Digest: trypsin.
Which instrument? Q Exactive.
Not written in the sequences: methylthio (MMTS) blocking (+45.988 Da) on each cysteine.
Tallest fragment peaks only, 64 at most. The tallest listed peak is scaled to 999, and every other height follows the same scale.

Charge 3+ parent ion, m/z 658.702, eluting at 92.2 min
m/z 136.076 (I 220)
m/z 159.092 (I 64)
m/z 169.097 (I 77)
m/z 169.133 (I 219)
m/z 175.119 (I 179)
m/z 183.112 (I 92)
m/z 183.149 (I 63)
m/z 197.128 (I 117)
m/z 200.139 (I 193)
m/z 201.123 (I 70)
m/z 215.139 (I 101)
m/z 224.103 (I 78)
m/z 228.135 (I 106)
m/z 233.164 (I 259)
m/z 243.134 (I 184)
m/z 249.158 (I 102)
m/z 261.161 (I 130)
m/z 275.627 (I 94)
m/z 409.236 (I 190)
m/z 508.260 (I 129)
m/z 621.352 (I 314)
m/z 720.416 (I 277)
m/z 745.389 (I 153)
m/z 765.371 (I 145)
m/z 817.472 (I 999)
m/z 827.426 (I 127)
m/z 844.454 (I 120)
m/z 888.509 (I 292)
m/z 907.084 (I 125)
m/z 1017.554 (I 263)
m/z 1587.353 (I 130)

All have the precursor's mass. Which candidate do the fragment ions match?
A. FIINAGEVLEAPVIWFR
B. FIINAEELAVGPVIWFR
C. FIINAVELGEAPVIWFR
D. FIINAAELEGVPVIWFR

Best fit: A
How many b and y ions match? 11 for A, 7 for B, 9 for C and 7 for D.

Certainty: 99%
Identified fragments:
Imm-W	159.092
int. AP	169.097
int. PV-CO	169.133
y1	175.119
int. PV	197.128
int. IN-CO	200.139
int. LE-CO	215.139
int. IN	228.135
a2	233.164
int. LE	243.134
b2	261.161
y6(2+)	409.236
y3	508.260
y4	621.352
y5	720.416
b7	745.389
y6	817.472
b8-NH3	827.426
b8	844.454
y7	888.509
y8	1017.554